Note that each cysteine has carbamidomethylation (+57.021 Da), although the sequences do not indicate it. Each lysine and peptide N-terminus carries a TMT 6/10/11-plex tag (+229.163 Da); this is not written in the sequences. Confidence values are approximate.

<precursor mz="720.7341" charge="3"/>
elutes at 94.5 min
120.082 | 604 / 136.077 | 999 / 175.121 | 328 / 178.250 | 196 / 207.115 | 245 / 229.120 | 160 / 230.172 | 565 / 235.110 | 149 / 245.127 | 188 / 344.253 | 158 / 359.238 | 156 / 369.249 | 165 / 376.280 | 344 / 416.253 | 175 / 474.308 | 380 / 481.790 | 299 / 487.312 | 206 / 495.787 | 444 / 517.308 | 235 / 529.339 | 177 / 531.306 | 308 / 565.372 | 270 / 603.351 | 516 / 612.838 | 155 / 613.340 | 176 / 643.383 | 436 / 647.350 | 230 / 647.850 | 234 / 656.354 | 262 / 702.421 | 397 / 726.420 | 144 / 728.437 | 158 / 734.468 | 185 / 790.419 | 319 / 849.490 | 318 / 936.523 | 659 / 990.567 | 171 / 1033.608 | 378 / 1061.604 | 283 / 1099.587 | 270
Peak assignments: {"120.082": "imm(F)", "136.077": "imm(Y)", "175.121": "y1", "207.115": "internal AY-CO", "229.120": "internal VE", "230.172": "intact tag", "235.110": "internal AY", "245.127": "y2-NH3", "474.308": "y4", "495.787": "b7 2+", "531.306": "b8 2+", "565.372": "b3-NH3", "603.351": "y5", "612.838": "b9 2+", "613.340": "b9 2+ iso1", "647.350": "b10-H2O 2+", "647.850": "b10-H2O 2+ iso1", "656.354": "b10 2+", "702.421": "y6", "728.437": "b4-NH3", "849.490": "y7", "936.523": "y8", "990.567": "b7", "1033.608": "a8", "1061.604": "b8", "1099.587": "y9"}
Best candidate: RPVYTGSAYSFVEIVSR (99%)
Mods: only the fixed ones | Elemental formula: C96[13C]4H155N24[15N]O28 | Theoretical neutral mass: 2159.1578 Da | Explained intensity: 73% | Bond coverage: 8 of 16 | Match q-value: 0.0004 | From protein: Electron transfer flavoprotein alpha/beta-subunit (Dhaf_2861, B8FXG5) | Protein positions: 136-152 | Taxon: Desulfitobacterium hafniense | Observed mass: 2159.180 Da

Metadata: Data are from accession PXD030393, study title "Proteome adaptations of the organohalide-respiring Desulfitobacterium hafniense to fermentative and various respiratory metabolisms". Organism(s): Desulfitobacterium hafniense DCB-2. Sample conditions: strain: DCB-2; material: cells; extract: OFF-Gel peptide fraction; fraction: 12. The digesting enzyme was trypsin. Data were collected with HCD fragmentation on Orbitrap Fusion Lumos.